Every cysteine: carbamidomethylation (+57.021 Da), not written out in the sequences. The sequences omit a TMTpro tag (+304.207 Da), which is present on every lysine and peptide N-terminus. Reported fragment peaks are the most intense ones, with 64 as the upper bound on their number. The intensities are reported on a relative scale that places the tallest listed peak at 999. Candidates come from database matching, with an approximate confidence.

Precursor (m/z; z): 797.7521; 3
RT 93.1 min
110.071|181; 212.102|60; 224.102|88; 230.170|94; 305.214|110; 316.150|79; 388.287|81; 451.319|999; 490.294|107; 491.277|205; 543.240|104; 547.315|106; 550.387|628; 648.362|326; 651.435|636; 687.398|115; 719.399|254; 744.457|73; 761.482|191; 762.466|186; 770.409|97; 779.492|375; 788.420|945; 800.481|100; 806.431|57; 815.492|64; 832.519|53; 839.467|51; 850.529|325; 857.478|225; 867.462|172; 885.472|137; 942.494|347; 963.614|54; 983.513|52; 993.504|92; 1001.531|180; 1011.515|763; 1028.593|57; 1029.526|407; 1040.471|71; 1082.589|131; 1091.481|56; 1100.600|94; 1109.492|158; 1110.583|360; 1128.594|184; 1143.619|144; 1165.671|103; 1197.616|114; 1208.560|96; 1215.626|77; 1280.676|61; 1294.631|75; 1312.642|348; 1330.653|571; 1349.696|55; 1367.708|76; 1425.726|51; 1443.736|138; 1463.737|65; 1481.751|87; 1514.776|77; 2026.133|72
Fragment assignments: intact tag = 305.21; int(SDL) = 316.15; y1 = 451.32; b2 = 490.29; int(PGSVSD) = 543.24; b3 = 547.32; y2 = 550.39; b4 = 648.36; y3 = 651.44; b5 = 719.40; y4-H2O = 761.48; y4-NH3 = 762.47; y4 = 779.49; b6-H3PO4 = 788.42; y5-H2O = 832.52; y5 = 850.53; b7-H3PO4 = 885.47; b8-H3PO4 = 942.49; y6 = 963.61; b9-H3PO4 = 1029.53; b8 = 1040.47; b9-H2O = 1109.49; b10-H3PO4 = 1128.59; y8 = 1165.67; b10-H2O = 1208.56; b11-H3PO4 = 1215.63; b12-H3PO4 = 1330.65; b13-H3PO4 = 1443.74; b14-H3PO4 = 1514.78
Candidates, best first:
1. GQGTAS(+79.97)PGSVSDLAQTVK (prob. 99%)
PTMs: phosphorylation on S6 | Molecular formula: C86[13C]14H170N23[15N]4O37P | Theoretical neutral mass: 2390.2340 Da | Precursor error: +0.2 ppm | Explained intensity: 63% | Bond coverage: 12 of 17 | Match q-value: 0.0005 | Protein: Adenylate cyclase type 9 (Adcy9, M0R5U4) | Protein positions: 605-622 | Observed mass: 2390.234 Da

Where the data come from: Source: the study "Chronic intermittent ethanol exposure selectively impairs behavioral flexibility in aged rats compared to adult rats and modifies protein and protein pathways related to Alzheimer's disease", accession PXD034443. Sample: Rattus norvegicus. Digestion was done with trypsin. Instrument used: Q Exactive HF.